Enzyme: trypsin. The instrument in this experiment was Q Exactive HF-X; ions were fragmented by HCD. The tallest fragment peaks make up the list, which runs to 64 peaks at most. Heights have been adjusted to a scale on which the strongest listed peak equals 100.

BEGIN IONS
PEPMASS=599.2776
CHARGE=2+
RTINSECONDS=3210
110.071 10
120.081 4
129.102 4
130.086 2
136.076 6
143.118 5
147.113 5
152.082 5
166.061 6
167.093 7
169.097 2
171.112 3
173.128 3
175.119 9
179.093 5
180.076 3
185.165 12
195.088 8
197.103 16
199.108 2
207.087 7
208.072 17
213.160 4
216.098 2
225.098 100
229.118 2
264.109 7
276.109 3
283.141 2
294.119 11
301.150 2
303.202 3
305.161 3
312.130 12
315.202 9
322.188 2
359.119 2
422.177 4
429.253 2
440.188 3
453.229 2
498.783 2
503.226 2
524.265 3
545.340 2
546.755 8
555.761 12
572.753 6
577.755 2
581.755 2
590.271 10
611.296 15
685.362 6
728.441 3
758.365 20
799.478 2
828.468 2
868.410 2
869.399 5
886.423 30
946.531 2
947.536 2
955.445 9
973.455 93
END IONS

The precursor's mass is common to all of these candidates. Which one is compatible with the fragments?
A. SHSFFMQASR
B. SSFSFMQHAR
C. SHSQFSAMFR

The peptide is SHSQFSAMFR (C). Counting the matched b and y ions gives 6 for A, 2 for B and 12 for C.

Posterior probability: 0.99
Ions assigned: 110.071: imm(H) | 120.081: imm(F) | 175.119: y1 | 197.103: a2 | 207.087: b2-H2O | 216.098: int(SQ) | 225.098: b2 | 294.119: b3-H2O | 305.161: y2-NH3 | 312.130: b3 | 322.188: y2 | 422.177: b4-H2O | 440.188: b4 | 453.229: y3 | 524.265: y4 | 546.755: y9-H2O++ | 555.761: y9++ | 590.271: prec-H2O++ | 611.296: y5 | 758.365: y6 | 868.410: y7-H2O | 869.399: y7-NH3 | 886.423: y7 | 955.445: y8-H2O | 973.455: y8